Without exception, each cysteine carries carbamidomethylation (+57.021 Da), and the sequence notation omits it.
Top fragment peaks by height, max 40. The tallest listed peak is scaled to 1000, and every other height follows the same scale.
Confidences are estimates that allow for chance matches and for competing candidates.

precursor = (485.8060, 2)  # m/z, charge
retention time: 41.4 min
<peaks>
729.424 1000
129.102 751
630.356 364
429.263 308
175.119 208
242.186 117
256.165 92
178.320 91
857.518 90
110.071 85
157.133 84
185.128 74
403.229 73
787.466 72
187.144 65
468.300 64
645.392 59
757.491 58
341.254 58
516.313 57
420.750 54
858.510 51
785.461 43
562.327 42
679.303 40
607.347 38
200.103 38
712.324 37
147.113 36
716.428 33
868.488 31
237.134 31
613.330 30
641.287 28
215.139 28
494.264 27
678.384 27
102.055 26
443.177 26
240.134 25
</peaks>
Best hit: IKVNILDR
Estimated probability: 0.99
PTMs: none | Chemical formula: C43H79N13O12 | Theoretical neutral mass: 969.5971 Da | Bond coverage: 6 of 7 | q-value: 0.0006
Fragment assignments:
175.119	y(1)
242.186	b(2)
341.254	b(3)
403.229	y(3)
420.750	y(7)-17^2+
429.263	y(7)^2+
516.313	y(4)
613.330	y(5)-17
630.356	y(5)
729.424	y(6)
857.518	y(7)

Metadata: Conditions of this sample: organism: Homo sapiens; method: Orbitrap Fusion Lumos, trypsin digest, EThcD. Cleavage enzyme: trypsin. Dissociation method: HCD.